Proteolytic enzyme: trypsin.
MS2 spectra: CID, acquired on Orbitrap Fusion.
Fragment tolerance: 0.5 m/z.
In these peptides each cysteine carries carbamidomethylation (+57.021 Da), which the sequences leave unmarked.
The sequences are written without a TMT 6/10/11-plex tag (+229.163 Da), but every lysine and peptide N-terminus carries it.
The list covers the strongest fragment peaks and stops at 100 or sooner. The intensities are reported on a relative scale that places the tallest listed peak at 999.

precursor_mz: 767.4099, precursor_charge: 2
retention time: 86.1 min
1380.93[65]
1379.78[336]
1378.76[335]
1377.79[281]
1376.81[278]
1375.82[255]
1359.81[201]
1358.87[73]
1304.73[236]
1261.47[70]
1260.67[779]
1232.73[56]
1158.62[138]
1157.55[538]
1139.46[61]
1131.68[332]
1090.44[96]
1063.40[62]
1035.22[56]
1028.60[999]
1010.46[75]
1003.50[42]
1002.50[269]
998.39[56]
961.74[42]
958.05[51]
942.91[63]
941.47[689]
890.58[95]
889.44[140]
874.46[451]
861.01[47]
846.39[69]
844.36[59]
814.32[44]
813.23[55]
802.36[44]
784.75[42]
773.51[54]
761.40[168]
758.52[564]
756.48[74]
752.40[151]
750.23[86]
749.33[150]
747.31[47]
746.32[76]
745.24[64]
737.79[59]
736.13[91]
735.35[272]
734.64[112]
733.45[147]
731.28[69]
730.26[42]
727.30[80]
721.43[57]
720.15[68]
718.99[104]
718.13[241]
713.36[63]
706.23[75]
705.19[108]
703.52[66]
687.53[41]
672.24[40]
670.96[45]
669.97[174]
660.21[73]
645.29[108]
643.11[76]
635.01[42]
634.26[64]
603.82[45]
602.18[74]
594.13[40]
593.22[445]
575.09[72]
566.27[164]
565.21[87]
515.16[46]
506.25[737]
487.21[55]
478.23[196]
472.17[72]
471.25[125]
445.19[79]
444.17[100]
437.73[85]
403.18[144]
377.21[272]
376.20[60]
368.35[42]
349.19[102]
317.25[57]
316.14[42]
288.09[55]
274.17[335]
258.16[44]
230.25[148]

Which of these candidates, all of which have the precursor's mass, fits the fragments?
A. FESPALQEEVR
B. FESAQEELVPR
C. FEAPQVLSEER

Answer: A, FESPALQEEVR. The b and y ions that match come to 19 for A, 9 for B and 8 for C.

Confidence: 0.99
Ions assigned:
y9 1028.60
b9 1260.67
b2 506.25
y8 941.47
p-H2O++ 758.52
y10 1157.55
b6 874.46
b3 593.22
y2 274.17
b8 1131.68
b1 377.21
b7 1002.50
b10 1359.81
a2 478.23
b5 761.40
y3 403.18
y10 M+1 1158.62
y8++ 471.25
a1 349.19
a3 565.21
y9-H2O 1010.46
y5 660.21
b9 M+1 1261.47
y10-H2O 1139.46
y7 844.36
y6 773.51
b7 M+1 1003.50
b3 M+1 594.13
b4-H2O 672.24